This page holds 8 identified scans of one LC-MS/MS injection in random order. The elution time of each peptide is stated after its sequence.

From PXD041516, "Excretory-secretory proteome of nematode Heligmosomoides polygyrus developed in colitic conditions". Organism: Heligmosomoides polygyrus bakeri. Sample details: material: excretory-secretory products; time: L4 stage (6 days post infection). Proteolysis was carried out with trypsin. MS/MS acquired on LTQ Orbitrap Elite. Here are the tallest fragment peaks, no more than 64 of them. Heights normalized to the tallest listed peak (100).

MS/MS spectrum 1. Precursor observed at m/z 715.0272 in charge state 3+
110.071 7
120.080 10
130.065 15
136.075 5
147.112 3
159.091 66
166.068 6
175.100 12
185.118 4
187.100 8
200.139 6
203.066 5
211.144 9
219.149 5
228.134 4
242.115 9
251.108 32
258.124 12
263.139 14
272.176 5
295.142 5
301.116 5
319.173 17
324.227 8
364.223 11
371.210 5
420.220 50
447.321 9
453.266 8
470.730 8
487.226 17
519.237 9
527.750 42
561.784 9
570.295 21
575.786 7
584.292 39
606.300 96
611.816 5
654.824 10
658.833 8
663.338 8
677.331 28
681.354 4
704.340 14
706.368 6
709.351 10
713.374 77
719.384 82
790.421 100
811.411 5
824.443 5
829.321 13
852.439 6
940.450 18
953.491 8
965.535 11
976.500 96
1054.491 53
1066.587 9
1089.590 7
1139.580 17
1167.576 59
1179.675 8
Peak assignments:
imm. W: 159.091
NI-CO internal: 200.139
b2: 203.066
NI internal: 228.134
WA internal: 258.124
y5-NH3++: 295.142
GEN internal: 301.116
y3: 319.173
IWA internal: 371.210
y4: 420.220
b9++: 470.730
b4: 487.226
b10-NH3++: 519.237
b10++: 527.750
b11++: 584.292
y5: 606.300
b12++: 677.331
b13-NH3++: 704.340
p-NH3+++: 709.351
y6: 719.384
y7: 790.421
b8: 811.411
b9: 940.450
y8: 976.500
b10: 1054.491
y9: 1089.590
a11: 1139.580
b11: 1167.576
Matches: {"SDQRPGLGENIWALWTSGR": "99%"}
RT (min): 136.4

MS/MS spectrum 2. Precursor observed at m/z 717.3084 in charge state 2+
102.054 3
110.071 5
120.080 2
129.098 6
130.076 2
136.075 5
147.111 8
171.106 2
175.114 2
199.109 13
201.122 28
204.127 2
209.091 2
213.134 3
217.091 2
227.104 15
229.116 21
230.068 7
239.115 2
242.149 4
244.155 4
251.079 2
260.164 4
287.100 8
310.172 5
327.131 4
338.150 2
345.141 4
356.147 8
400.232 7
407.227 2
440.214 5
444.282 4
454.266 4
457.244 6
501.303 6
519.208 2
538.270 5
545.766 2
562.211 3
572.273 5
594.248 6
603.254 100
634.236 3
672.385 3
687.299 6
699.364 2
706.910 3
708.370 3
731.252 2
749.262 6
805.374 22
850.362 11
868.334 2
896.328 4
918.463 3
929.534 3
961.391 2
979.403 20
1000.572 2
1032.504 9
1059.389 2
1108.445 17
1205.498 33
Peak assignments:
imm. E: 102.054
imm. F: 120.080
imm. Y: 136.075
y1: 147.111
EP-CO internal: 199.109
a2: 201.122
EP-H2O internal: 209.091
EP internal: 227.104
b2: 229.116
y2: 310.172
EPE internal: 356.147
y3-NH3: 440.214
y3: 457.244
PEEY internal: 519.208
y4: 572.273
y9-H2O++: 594.248
y9++: 603.254
PEEYD internal: 634.236
y5: 687.299
PEEYDD internal: 749.262
y6: 850.362
y7-H2O: 961.391
y7: 979.403
y8: 1108.445
y9: 1205.498
Matches: {"VEPEEYDDFYK": "99%"}
RT (min): 79.2

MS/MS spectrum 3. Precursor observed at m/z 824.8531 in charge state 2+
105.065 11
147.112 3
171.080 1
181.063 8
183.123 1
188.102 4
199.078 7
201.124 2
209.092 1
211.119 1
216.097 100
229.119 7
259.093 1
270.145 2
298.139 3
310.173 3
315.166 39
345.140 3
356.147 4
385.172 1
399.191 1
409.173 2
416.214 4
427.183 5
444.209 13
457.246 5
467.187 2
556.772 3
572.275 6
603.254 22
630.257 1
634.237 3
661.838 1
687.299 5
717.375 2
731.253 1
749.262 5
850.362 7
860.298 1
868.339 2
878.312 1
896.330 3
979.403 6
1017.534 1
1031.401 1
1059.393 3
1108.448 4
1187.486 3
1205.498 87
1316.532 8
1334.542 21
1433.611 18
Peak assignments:
y1: 147.112
a2: 188.102
VE-CO internal: 201.124
b2: 216.097
VE internal: 229.119
EE internal: 259.093
b3-NH3: 298.139
y2: 310.173
b3: 315.166
EPE internal: 356.147
a4: 416.214
b4-NH3: 427.183
b4: 444.209
y3: 457.246
y4: 572.275
y9++: 603.254
PEEYD internal: 634.237
y5: 687.299
PEEYDD internal: 749.262
y6: 850.362
y7: 979.403
y8: 1108.448
y9-H2O: 1187.486
y9: 1205.498
y10-H2O: 1316.532
y10: 1334.542
y11: 1433.611
Matches: {"SQVEPEEYDDFYK": "99%"}
RT (min): 81.9

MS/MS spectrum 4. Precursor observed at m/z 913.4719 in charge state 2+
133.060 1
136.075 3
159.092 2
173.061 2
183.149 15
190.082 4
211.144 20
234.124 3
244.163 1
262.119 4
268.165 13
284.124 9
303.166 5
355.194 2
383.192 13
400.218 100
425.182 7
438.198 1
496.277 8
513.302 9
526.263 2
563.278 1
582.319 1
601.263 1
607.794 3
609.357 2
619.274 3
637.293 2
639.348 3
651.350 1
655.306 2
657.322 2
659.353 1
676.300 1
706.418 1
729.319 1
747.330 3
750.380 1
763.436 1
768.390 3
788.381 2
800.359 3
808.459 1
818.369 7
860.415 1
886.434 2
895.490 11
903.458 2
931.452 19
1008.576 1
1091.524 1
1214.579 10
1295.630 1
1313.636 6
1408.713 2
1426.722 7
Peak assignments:
y1: 133.060
imm. Y: 136.075
LP-CO internal: 183.149
y2: 190.082
LP internal: 211.144
PLG internal: 268.165
EGP internal: 284.124
y3: 303.166
y4-NH3: 383.192
y4: 400.218
y5-NH3: 496.277
y5: 513.302
b6-H2O: 601.263
b6: 619.274
b7: 676.300
b8-H2O: 729.319
b8: 747.330
b9-H2O: 800.359
b9: 818.369
y9: 895.490
a10: 903.458
b10: 931.452
y10: 1008.576
b13: 1214.579
b14-H2O: 1295.630
b14: 1313.636
b15-H2O: 1408.713
b15: 1426.722
Matches: {"YEGPTAGAALPADVLPLGN": "99%"}
RT (min): 128.1

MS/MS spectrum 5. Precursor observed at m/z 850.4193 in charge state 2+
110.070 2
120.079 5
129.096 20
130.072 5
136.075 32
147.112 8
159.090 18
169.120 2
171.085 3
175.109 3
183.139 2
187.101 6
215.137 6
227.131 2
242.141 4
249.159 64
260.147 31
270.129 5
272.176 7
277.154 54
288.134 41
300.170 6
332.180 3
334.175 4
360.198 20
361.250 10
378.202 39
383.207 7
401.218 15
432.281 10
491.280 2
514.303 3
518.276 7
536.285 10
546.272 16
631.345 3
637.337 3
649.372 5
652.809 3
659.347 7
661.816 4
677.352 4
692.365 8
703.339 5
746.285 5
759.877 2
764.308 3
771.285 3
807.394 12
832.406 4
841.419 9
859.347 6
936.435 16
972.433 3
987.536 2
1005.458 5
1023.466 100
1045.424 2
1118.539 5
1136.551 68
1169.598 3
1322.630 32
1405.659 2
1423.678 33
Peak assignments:
imm. Y: 136.075
y1: 147.112
imm. W: 159.090
a2: 249.159
WL-CO internal: 272.176
b2: 277.154
TW internal: 288.134
WL internal: 300.170
b3: 378.202
LTW-H2O internal: 383.207
LTW internal: 401.218
y4: 432.281
LTWL internal: 514.303
b4-H2O: 546.272
y11-H2O++: 652.809
y11++: 661.816
y6: 692.365
y12-H2O++: 703.339
y13-H2O++: 759.877
y7: 807.394
y8: 936.435
y9-H2O: 1005.458
y9: 1023.466
y10-H2O: 1118.539
y10: 1136.551
y11: 1322.630
y12-H2O: 1405.659
y12: 1423.678
Matches: {"YLTWLSEDQ(deam)MATIK": "95%"}
RT (min): 124.2

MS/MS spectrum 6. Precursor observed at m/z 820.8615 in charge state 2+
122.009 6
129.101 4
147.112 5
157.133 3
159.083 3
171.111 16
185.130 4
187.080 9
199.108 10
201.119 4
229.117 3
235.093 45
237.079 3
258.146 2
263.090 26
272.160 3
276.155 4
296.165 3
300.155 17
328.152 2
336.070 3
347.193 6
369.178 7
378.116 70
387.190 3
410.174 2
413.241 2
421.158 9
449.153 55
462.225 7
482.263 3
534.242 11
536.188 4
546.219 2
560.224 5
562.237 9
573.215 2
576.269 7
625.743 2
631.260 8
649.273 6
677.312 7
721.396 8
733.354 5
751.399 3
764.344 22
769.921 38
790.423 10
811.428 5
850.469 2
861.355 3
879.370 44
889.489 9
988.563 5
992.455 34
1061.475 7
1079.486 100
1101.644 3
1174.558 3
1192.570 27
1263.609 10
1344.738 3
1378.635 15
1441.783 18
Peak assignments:
a1: 122.009
y1-H2O: 129.101
y1: 147.112
AL-CO internal: 157.133
AL internal: 185.130
LD internal: 229.117
a2: 235.093
y2-H2O: 258.146
b2: 263.090
ALS internal: 272.160
y2: 276.155
LDA internal: 300.155
y3: 347.193
b3: 378.116
DALS internal: 387.190
LDAL internal: 413.241
a4: 421.158
b4: 449.153
y4: 462.225
a5: 534.242
b5: 562.237
y5: 576.269
b6-H2O: 631.260
b6: 649.273
y6: 677.312
y7: 764.344
y8-H2O: 861.355
y8: 879.370
y9: 992.455
y10-H2O: 1061.475
y10: 1079.486
y11-H2O: 1174.558
y11: 1192.570
y12: 1263.609
y13: 1378.635
Matches: {"C(mmts)LDALSLDSTNDAEK": "99%"}
RT (min): 92.2

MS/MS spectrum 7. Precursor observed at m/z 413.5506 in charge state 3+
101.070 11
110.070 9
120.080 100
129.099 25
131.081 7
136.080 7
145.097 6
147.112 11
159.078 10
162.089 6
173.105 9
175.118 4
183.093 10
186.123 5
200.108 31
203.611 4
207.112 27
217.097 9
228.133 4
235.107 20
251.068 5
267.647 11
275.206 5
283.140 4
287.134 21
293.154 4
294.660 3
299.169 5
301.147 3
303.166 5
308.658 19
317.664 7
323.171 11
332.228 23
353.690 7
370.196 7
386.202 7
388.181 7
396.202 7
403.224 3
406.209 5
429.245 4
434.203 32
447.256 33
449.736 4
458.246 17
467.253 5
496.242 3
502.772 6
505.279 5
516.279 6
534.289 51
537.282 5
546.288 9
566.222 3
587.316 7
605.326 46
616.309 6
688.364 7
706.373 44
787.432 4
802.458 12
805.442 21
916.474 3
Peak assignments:
imm. Q: 101.070
imm. F: 120.080
y1: 147.112
GK internal: 186.123
a2: 207.112
b2-H2O: 217.097
QV internal: 228.133
b2: 235.107
y5++: 267.647
y2: 275.206
SAQ internal: 287.134
AQV internal: 299.169
y6++: 303.166
y3: 332.228
y7++: 353.690
SAQV internal: 386.202
SN(deam)GK internal: 388.181
y8++: 403.224
a4: 406.209
y4-H2O: 429.245
b4: 434.203
y4: 447.256
y9-H2O++: 458.246
y9++: 467.253
y10++: 502.772
y5-H2O: 516.279
y5: 534.289
y11-H2O++: 537.282
y11++: 546.288
y6-H2O: 587.316
y6: 605.326
b6-H2O: 616.309
y7-H2O: 688.364
y7: 706.373
y8-H2O: 787.432
y8: 805.442
y9-NH3: 916.474
Matches: {"FSAQVTASN(deam)GKK": "99%"}
RT (min): 33.6

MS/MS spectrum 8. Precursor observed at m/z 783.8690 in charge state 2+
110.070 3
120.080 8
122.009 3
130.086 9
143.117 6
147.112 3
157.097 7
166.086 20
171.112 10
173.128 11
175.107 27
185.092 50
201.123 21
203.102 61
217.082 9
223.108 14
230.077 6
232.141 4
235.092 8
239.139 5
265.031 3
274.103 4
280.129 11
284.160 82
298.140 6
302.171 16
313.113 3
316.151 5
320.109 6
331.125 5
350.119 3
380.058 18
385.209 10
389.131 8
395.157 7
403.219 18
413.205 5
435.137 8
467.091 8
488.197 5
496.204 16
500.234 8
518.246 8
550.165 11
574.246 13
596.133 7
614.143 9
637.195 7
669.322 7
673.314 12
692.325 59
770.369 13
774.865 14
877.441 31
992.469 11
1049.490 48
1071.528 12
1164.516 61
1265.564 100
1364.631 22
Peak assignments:
imm. F: 120.080
y1: 166.086
TV-CO internal: 173.128
a2: 175.107
b2-H2O: 185.092
TV internal: 201.123
b2: 203.102
TD internal: 217.082
y2: 223.108
GDG internal: 230.077
TDG internal: 274.103
y3: 280.129
b3-H2O: 284.160
VTD-H2O internal: 298.140
b3: 302.171
VTD internal: 316.151
TDGG internal: 331.125
b4-H2O: 385.209
TDGD internal: 389.131
y4: 395.157
b4: 403.219
PVTD internal: 413.205
y5: 496.204
b5-H2O: 500.234
b5: 518.246
y12-NH3++: 574.246
y7: 692.325
p-H2O++: 774.865
y9: 877.441
y10: 992.469
y11: 1049.490
b11: 1071.528
y12: 1164.516
y13: 1265.564
y14: 1364.631
Matches: {"TTVTDGDGKPVTDGGF": "99%"}
RT (min): 64.4